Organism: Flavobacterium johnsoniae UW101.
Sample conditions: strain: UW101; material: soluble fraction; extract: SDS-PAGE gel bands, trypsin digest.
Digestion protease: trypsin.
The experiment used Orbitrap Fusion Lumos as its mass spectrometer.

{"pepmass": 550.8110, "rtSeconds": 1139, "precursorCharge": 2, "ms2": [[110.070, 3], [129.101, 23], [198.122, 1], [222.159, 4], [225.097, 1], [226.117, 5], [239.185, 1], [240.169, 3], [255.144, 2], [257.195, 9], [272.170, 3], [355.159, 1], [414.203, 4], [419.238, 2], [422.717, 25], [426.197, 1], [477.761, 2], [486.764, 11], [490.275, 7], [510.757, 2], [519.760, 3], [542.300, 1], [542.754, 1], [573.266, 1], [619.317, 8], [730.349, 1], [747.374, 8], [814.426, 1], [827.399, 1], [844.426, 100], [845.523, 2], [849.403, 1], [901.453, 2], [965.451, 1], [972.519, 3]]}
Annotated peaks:
internal PQ-CO 198.122
internal PQ 226.117
b_2-H2O 239.185
b_2-NH3 240.169
y_2-NH3 255.144
b_2 257.195
y_2 272.170
internal PQE 355.159
y_7-NH3(2+) 414.203
y_3 419.238
y_7(2+) 422.717
internal PQEA 426.197
y_8-H2O(2+) 477.761
y_8(2+) 486.764
y_4 490.275
precursor-NH3(2+) 542.300
internal PQEAF 573.266
y_5 619.317
y_6-NH3 730.349
y_6 747.374
y_7-NH3 827.399
y_7 844.426
y_8 972.519
Best match: KKPQEAFPR, probability 0.99
Molecular formula: C50H81N15O13
Calculated mass: 1099.6138 Da
Intensity explained: 82%
Cleavages seen: 7 of 8
Species: Flavobacterium johnsoniae
Observed mass: 1099.607 Da